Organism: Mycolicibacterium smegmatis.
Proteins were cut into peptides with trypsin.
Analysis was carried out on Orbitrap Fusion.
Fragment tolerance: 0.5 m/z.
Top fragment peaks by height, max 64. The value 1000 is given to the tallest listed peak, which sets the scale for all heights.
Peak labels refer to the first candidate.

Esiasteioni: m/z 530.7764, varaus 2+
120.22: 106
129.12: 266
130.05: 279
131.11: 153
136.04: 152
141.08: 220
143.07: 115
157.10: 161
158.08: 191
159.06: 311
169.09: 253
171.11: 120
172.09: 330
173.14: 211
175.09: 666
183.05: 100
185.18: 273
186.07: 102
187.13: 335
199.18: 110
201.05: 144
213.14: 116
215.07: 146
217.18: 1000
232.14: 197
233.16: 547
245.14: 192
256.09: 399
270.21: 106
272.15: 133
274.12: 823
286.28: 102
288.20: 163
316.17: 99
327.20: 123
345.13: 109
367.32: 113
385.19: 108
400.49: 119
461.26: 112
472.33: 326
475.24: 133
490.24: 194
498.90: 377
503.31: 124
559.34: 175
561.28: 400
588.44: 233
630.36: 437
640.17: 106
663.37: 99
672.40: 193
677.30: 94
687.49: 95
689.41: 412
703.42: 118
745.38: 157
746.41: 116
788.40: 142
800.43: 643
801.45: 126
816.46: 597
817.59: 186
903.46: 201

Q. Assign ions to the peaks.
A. 175.09: y1 +R; 274.12: y2 +V; 630.36: y6; 745.38: y7 +D; 816.46: y8 +A; 245.14: b2 +MI; 316.17: b3 +A; 672.40: b7; 157.10: y1-H2O; 158.08: y1-NH3; 256.09: y2-H2O; 217.18: a2; 288.20: a3; 559.34: y5 or b6; 817.59: y8 M+1

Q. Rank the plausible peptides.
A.
* MIADAGIDVR, probability 99%